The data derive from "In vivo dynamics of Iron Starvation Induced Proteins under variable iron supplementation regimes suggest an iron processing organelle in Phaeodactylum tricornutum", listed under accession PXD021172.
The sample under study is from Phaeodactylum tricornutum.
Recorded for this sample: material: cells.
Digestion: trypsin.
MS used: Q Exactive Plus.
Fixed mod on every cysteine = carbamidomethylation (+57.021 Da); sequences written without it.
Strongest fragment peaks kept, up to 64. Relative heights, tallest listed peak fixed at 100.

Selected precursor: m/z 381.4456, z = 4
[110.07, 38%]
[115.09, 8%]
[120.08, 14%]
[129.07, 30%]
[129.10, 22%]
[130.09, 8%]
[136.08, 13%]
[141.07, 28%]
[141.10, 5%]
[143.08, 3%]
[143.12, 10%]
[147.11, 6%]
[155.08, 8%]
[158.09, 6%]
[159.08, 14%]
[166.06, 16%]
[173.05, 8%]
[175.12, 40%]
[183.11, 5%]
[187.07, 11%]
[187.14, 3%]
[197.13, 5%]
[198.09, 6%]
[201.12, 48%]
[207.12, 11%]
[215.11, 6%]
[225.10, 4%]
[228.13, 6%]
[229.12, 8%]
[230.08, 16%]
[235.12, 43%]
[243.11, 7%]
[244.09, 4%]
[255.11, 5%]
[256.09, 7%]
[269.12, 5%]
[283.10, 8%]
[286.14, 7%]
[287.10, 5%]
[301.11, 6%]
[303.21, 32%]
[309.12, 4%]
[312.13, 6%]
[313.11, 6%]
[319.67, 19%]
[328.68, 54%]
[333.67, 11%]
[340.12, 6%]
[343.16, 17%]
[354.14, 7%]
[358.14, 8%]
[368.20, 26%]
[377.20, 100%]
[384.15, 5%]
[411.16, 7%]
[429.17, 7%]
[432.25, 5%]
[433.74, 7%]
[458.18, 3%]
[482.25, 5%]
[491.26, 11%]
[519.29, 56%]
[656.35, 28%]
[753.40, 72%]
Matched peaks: 110.07 imm(H), 115.09 internal AA-CO, 129.07 b2, 143.08 internal AA, 158.09 y1-NH3, 159.08 internal AD-CO, 173.05 internal DG, 175.12 y1, 187.07 internal AD, 201.12 internal LD-CO, 207.12 internal PH-CO, 225.10 internal HS, 228.13 internal GGL, 229.12 internal LD, 230.08 internal DGG, 235.12 internal PH, 244.09 internal ADG, 286.14 internal GLD, 301.11 internal ADGG, 303.21 y2, 319.67 y5-H2O(2+), 328.68 y5(2+), 343.16 internal DGGL, 354.14 b5-H2O, 368.20 y6-H2O(2+), 377.20 y6(2+), 411.16 b6-H2O, 429.17 b6, 432.25 y3, 433.74 y7(2+), 482.25 y8-H2O(2+), 491.26 y8(2+), 519.29 y4, 656.35 y5, 753.40 y6
Call: GAADGGLDIPHSEKR (99%)
Mods: none | Elemental formula: C63H103N21O23 | Precursor error: -0.2 ppm | Bonds covered: 10 of 14 | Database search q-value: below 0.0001 | From protein: Large ribosomal subunit protein uL18 C-terminal eukaryotes domain-containing protein (PTTT1_LOCUS2792, A0A8J9RYD6) | Residues: 173-187 | Observed mass: 1521.753 Da